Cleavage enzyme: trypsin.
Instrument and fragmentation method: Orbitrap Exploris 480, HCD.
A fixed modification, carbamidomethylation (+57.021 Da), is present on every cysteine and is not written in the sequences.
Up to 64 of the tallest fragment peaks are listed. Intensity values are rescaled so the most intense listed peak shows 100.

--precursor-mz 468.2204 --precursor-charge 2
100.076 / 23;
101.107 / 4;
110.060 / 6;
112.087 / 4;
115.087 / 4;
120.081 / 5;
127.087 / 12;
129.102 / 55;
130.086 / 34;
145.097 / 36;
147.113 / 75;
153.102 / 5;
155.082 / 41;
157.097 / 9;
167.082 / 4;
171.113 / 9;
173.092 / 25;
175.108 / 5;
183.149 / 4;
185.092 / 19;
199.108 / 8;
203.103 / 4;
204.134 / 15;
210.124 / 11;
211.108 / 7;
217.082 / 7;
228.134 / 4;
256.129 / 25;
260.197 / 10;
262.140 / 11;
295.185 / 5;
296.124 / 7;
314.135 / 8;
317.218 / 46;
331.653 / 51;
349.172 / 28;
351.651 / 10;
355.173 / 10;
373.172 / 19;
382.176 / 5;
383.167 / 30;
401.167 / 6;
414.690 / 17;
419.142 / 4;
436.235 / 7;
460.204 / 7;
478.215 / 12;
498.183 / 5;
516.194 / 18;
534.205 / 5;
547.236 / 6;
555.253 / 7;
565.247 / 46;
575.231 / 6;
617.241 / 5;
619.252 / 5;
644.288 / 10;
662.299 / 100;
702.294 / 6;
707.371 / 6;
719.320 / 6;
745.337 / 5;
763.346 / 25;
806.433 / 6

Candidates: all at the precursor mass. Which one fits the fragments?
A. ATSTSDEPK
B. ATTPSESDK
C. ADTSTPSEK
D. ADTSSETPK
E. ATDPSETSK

ATTPSESDK, choice B.

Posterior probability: 99%
Marked peaks: 147.113 = y1 +K, 262.140 = y2 +D, 349.172 = y3 +S, 478.215 = y4 +E, 565.247 = y5 +S, 662.299 = y6 +P, 331.653 = y6++, 763.346 = y7 +T, 382.176 = y7++, 173.092 = b2 +AT, 129.102 = y1-H2O, 130.086 = y1-NH3, 460.204 = y4-H2O, 547.236 = y5-H2O, 644.288 = y6-H2O, 745.337 = y7-H2O, 373.172 = y7-H2O++, 155.082 = b2-H2O, 256.129 = b3-H2O, 145.097 = a2, 157.097 = internal PS-CO, 167.082 = internal PS-H2O, 171.113 = internal TP-CO, 175.108 = internal TT-CO, 185.092 = internal PS, 199.108 = internal TP, 203.103 = internal TT, 217.082 = internal SE, 296.124 = internal PSE-H2O, 314.135 = internal PSE, 401.167 = internal PSES, 419.142 = internal SESD, 516.194 = internal PSESD, 101.107 = K immonium